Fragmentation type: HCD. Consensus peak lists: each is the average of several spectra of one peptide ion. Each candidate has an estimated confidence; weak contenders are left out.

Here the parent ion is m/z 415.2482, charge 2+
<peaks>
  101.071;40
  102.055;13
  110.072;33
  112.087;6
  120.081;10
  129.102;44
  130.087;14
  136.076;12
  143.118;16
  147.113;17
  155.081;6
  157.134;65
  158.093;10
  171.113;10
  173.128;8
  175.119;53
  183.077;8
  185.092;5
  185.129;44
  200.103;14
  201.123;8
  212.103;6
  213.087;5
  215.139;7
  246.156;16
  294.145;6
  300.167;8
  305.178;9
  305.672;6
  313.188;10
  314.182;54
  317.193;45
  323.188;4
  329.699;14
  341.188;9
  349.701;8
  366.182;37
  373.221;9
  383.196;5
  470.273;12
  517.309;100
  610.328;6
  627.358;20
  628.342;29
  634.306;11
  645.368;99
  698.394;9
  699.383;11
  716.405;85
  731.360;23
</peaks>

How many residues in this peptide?
It contains 8 residues.

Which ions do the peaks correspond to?
101.071: Imm-Q | 112.087: Imm-R-NH3 | 143.118: internal-VA-CO | 157.134: a2 | 158.093: y1-NH3 | 171.113: internal-VA | 173.128: internal-TV-CO | 175.119: y1 | 185.129: b2 | 200.103: internal-AQ | 201.123: internal-TV | 246.156: y2 | 300.167: y3-NH3 | 313.188: b3 | 314.182: y6-H2O(2+) | 317.193: y3 | 323.188: y6(2+) | 349.701: y7-H2O(2+) | 517.309: y5 | 627.358: y6-H2O | 628.342: y6-NH3 | 645.368: y6 | 698.394: y7-H2O | 699.383: y7-NH3 | 716.405: y7

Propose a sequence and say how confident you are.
{"IAQTVAAR": 0.99}

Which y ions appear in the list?
y1, y2, y3, y5, y6 and y7.

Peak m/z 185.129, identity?
It is b2 at m/z 185.129: the first 2 residues (IA), charge 1+.

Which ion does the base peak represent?
What appears at m/z 517.309 is y5, namely the last 5 residues (TVAAR), charge 1+.